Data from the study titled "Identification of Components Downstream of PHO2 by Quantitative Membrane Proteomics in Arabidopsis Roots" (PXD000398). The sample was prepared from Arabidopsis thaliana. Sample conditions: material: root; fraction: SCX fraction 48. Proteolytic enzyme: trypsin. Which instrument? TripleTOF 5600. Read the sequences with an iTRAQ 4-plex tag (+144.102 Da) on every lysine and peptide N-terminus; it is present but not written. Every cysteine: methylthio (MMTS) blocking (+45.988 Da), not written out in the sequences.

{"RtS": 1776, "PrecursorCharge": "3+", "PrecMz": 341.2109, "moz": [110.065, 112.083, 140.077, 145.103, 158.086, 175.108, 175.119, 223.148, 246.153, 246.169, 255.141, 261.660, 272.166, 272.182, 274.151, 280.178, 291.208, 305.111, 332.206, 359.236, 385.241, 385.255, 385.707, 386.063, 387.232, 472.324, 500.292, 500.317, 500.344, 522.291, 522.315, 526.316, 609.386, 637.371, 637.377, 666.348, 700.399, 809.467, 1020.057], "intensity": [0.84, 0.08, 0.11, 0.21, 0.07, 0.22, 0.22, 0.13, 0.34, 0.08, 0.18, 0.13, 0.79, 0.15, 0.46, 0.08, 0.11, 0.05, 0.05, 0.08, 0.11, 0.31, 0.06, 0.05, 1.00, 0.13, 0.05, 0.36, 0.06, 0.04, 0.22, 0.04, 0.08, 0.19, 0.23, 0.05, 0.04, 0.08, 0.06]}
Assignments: y1 +R (175.119), y3 +IP (385.255), y4 +H (522.315), y4²⁺ (261.660), b1 +E (274.151), b2 +I (387.232), b3 +I (500.317), b4 +H (637.377), y2-NH3 (255.141), a1 (246.153), a2 (359.236), a3 (472.324)
Candidate sequences:
* EIIHIPR (0.98)
Modified residues: only the fixed ones; Calculated mass: 1020.6202 Da; Mass error: -9.1 ppm; Intensity explained: 49%; Bond coverage: 5 of 6; Observed mass: 1020.611 Da